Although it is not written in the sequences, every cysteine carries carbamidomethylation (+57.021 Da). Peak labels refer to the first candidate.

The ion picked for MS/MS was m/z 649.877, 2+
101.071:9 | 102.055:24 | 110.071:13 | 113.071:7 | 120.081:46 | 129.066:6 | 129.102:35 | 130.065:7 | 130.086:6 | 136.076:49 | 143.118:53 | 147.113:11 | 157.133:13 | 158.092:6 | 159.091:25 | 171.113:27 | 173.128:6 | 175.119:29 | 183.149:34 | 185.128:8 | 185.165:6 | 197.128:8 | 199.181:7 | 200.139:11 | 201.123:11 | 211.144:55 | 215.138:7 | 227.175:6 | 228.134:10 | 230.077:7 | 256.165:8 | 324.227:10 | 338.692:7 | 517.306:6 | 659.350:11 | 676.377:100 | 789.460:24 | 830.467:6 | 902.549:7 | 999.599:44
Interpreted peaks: 676.377 y5, 211.144 internal PL, 143.118 a2, 136.076 Imm-Y, 999.599 y8, 183.149 internal PL-CO, 175.119 y1, 171.113 b2, 102.055 Imm-E, 789.460 y6, 659.350 y5-NH3, 324.227 internal PLL, 101.071 Imm-Q, 338.692 y5++, 902.549 y7, 199.181 internal LL-CO, 158.092 y1-NH3, 227.175 internal LL
Top hit: GLEPLLPIYQR [0.99]
PTMs: none
Chemical formula: C61H99N15O16
Calculated mass: 1297.7394 Da
Share of listed intensity explained: 66%
Bonds covered: 6 of 10
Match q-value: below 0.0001
Source protein: TOG domain-containing protein (PHATRDRAFT_49748, B7GBS0)
Neutral mass: 1297.739 Da

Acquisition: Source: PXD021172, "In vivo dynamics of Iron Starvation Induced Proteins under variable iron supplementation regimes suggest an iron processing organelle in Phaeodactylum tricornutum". The sample was taken from Phaeodactylum tricornutum. Recorded for this sample: material: cells. The digesting enzyme was trypsin. Acquisition instrument: Q Exactive Plus.